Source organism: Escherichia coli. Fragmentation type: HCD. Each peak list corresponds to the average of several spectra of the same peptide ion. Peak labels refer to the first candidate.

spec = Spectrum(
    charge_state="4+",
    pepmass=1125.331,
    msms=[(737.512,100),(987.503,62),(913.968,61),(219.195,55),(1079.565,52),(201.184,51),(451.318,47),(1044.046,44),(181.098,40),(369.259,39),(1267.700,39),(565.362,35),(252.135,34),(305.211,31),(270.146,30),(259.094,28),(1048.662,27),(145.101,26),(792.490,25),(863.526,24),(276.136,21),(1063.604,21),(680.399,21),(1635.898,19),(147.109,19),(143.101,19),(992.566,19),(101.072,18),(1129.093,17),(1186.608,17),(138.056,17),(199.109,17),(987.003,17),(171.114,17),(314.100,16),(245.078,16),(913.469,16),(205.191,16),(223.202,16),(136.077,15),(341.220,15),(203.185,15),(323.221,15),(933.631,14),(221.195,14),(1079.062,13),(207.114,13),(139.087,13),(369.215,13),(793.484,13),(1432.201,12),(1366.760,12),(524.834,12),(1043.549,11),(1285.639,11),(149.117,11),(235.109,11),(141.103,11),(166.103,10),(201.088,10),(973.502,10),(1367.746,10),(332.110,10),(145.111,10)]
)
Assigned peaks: 451.318 y1, 565.362 y2, 792.490 y4, 863.526 y5, 992.566 y6, 1063.604 y7, 1267.700 y9, 1366.760 y10, 1635.898 y13, 737.512 b1, 369.259 b1²⁺, 933.631 b3, 1048.662 b4, 524.834 b4²⁺, 913.968 b10²⁺, 987.503 b11²⁺, 1044.046 b12²⁺, 1079.565 b13²⁺, 1129.093 b14²⁺, 1186.608 b15²⁺, 1432.201 b19²⁺, 1285.639 b17-H2O²⁺, 171.114 int AV, 181.098 int PT-H2O, 199.109 int PT, 201.088 int AE, 207.114 int SF-CO, 235.109 int SF, 245.078 int ED, 252.135 int PTA-H2O, 270.146 int PTA, 276.136 int FQ, 314.100 int DES-H2O, 332.110 int DES, 369.215 int PTAV, 101.072 Imm-Q, 305.211 cleaved tag, 793.484 y4 isotope, 1367.746 y10 isotope
Putative peptide: (+304.21)-K(+304.21)PVN(+0.98)SWTC(+57.02)EDFLAVDESFQPTAVGFAEALNNK(+304.21)
Confidence: 99%
Modifications: an iTRAQ 8-plex tag on the N-terminus, an iTRAQ 8-plex tag on K1, deamidation on N4, carbamidomethylation on C8 and an iTRAQ 8-plex tag on K32
Backbone bonds with an ion: 18 of 31
Protein match: Acid stress chaperone HdeA (hdeA, P0AES9)
Residues: 32-63
Organism: Escherichia coli